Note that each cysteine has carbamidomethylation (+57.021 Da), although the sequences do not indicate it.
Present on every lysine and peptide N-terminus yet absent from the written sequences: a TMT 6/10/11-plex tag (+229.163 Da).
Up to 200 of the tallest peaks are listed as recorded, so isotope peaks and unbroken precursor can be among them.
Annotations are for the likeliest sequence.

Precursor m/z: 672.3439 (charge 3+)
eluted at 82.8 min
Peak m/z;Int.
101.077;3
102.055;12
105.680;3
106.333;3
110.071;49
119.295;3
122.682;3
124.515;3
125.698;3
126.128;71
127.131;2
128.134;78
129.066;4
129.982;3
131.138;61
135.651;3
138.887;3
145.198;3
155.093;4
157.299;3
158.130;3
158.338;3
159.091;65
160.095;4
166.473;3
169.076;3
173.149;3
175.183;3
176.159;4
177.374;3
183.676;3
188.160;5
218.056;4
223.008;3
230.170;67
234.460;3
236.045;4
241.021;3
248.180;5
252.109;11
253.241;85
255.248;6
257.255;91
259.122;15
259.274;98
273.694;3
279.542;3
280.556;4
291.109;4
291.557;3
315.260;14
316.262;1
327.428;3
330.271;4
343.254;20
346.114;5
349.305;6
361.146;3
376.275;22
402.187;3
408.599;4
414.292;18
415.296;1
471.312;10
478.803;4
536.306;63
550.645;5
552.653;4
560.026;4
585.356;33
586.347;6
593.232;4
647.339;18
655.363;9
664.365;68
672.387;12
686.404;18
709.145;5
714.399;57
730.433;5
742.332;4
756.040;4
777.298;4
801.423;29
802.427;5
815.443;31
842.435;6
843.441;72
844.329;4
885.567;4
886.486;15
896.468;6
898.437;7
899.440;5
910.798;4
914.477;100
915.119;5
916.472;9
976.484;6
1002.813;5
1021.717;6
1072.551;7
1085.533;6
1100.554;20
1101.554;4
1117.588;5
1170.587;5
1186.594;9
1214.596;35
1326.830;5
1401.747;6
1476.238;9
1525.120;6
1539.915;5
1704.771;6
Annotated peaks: 376.275: y1 | 536.306: y2 | 664.365: y3 | 801.423: y4 | 343.254: b1 | 414.292: b2 | 471.312: b3 | 585.356: b4 | 714.399: b5 | 843.441: b6 | 914.477: b7 | 1100.554: b8 | 1214.596: b9 | 647.339: y3-NH3 | 898.437: y5-NH3 | 896.468: b7-H2O | 315.260: a1 | 686.404: a5 | 815.443: a6 | 886.486: a7 | 129.066: int. AG | 252.109: int. NH | 102.055: imm E | 110.071: imm H | 159.091: imm W | 230.170: whole tag | 126.128: tag reporter | 127.131: tag reporter | 128.134: tag reporter | 131.138: tag reporter | 160.095: imm W 13C | 316.262: a1 13C | 415.296: b2 13C | 802.427: y4 13C | 899.440: y5-NH3 13C | 1101.554: b8 13C
ID: LAGNEEAWNHQCK
Conf.: 99%
Modifications: only the fixed ones
Molecular formula: C81[13C]8H137N23[15N]2O26S
Monoisotopic mass: 2014.0096 Da
Matched intensity: 64%
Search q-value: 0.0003
Observed mass: 2014.010 Da

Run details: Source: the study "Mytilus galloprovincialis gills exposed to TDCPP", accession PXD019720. The biological material was derived from Mytilus galloprovincialis. Sample details: run type: fraction series; material: gills; mixed conditions: control, solvent control (acetone) and TDCPP 10 µg/L at 7 and 28 days; extract: high pH reversed-phase peptide fraction; fraction: fraction 4. Proteolysis: trypsin. The mass spectrometer used for acquisition was LTQ Orbitrap Elite.